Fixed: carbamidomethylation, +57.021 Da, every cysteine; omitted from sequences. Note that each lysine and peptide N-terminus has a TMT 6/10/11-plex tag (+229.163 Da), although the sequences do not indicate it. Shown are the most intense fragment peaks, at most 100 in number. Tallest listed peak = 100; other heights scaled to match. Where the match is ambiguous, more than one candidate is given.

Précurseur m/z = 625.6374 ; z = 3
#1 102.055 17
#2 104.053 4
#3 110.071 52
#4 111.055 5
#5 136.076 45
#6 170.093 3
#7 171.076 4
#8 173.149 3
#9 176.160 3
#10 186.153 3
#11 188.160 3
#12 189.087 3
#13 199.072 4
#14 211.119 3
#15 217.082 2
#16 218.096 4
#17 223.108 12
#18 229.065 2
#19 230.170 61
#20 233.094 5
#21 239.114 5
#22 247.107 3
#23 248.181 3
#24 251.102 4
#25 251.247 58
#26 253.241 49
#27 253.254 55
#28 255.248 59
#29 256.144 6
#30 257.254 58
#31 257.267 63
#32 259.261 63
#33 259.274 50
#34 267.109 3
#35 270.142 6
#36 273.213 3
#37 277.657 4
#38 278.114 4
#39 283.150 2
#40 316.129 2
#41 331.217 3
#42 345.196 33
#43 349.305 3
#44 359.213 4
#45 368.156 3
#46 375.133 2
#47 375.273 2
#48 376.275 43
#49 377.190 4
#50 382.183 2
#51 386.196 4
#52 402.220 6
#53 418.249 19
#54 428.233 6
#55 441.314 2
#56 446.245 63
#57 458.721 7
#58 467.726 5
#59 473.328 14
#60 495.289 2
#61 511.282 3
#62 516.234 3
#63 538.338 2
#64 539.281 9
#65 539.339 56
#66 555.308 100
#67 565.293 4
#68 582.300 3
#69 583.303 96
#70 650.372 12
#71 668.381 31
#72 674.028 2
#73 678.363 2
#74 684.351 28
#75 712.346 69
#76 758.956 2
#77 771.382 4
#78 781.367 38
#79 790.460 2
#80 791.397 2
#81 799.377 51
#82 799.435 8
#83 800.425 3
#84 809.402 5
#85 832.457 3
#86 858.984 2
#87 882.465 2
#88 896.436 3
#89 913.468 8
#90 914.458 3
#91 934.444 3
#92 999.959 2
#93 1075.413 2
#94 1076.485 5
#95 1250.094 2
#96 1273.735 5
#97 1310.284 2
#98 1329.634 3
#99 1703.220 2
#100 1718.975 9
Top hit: DTHESYNMEYK (0.99)
Calculated mass: 1873.8922 Da
Mass error: -1.0 ppm
Explained intensity: 58%
Backbone bonds with an ion: 10 of 10
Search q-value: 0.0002
Source protein: Vitellogenin domain-containing protein (MGAL_10B076141, A0A8B6HLJ4)
Protein's organism: Mytilus galloprovincialis
Measured neutral mass: 1873.890 Da
Residues whose order the peaks leave open: none
What each peak is: 102.055 [imm E], 104.053 [imm M], 110.071 [imm H], 136.076 [imm Y], 189.087 [internal ES-CO], 199.072 [internal ES-H2O], 211.119 [internal TH-CO], 217.082 [internal ES], 223.108 [internal SY-CO], 230.170 [intact tag], 233.094 [internal SY-H2O], 239.114 [internal TH], 251.102 [internal SY], 267.109 [internal HE], 278.114 [internal YN], 283.150 [b3-H2O^2], 345.196 [b1], 368.156 [internal THE], 375.133 [internal NME], 376.275 [y1], 418.249 [a2], 428.233 [b2-H2O], 446.245 [b2], 539.339 [y2], 555.308 [a3], 565.293 [b3-H2O], 583.303 [b3], 650.372 [y3-H2O], 668.381 [y3], 684.351 [a4], 712.346 [b4], 771.382 [a5], 781.367 [b5-H2O], 799.377 [b5], 896.436 [y5-NH3], 913.468 [y5], 1076.485 [b7]

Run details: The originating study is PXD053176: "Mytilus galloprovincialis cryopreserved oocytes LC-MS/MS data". The sample analysed here came from Mytilus galloprovincialis. Recorded for this sample: material: oocytes; multiplexed conditions: seawater control, DMSO 1.5 M, ethylene glycol 1.5 M, each cryoprotectant with flash freezing or monitored slow freezing; fraction: 3. Digestion enzyme: trypsin. Mass spectrometer used: LTQ Orbitrap Elite.